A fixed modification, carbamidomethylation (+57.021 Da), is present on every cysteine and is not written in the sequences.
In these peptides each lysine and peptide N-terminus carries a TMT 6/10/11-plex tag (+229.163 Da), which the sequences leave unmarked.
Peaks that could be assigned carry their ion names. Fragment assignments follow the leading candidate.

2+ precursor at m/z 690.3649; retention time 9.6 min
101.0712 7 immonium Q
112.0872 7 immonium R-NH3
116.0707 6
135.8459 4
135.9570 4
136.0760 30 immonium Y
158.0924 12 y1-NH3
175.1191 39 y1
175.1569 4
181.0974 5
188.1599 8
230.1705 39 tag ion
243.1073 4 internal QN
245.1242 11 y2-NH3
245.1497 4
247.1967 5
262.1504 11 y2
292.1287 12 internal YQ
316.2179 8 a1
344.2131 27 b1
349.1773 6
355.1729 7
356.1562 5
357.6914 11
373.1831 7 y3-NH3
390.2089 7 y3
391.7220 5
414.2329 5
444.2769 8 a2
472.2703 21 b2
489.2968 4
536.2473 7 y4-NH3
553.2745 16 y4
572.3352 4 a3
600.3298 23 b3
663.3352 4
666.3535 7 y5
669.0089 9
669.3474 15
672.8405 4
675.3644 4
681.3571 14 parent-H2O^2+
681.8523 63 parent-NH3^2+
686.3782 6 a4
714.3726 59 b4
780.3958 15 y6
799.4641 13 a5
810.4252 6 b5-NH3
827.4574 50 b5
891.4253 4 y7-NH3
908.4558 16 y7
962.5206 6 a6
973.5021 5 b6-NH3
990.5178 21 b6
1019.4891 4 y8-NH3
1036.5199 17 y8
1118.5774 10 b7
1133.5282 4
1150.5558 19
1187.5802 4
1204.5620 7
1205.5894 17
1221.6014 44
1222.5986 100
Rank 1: NQQNIYQSR
Match confidence: very high
Backbone bonds with an ion: 8 of 8
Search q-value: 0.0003
From protein: PDZ binding kinase (PBK, F1NGQ3)
Neutral mass: 1378.715 Da
Order not fixed by the main ion series: none

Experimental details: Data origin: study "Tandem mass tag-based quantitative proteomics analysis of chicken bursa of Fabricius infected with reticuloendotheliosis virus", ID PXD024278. The sample under study is from Gallus gallus. Sample details: strain: specific-pathogen-free chicken; material: bursa of Fabricius; fraction: 5. The digesting enzyme was trypsin. Data were collected with HCD fragmentation on Q Exactive Plus.